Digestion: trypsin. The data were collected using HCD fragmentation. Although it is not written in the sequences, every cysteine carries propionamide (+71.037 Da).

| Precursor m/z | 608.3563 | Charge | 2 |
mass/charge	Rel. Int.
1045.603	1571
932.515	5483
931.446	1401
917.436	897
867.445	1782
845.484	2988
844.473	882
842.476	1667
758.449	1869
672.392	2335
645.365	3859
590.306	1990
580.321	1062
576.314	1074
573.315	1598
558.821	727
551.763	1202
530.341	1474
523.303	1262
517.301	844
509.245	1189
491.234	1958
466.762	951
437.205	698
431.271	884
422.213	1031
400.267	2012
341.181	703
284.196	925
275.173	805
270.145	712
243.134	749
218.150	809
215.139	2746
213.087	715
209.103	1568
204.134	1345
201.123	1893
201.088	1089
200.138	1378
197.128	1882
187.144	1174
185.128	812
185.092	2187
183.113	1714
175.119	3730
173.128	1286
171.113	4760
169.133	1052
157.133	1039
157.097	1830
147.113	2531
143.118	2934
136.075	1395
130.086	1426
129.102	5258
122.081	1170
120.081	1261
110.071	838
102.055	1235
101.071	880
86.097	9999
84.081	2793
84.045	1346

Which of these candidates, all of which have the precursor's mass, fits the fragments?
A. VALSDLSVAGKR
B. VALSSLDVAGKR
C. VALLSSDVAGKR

VALSSLDVAGKR, listed as B. Looking at matched b and y ions, we get 11 for A, 13 for B and 11 for C.

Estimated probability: 99%
Peak identities:
y1	175.119
y4	431.271
y5	530.341
y6	645.365
y7	758.449
y8	845.484
y9	932.515
y9 2+	466.762
y10	1045.603
y10 2+	523.303
y11 2+	558.821
b2	171.113
b3	284.196
a2	143.118
Imm-K-NH3	84.081
Imm-L/I	86.097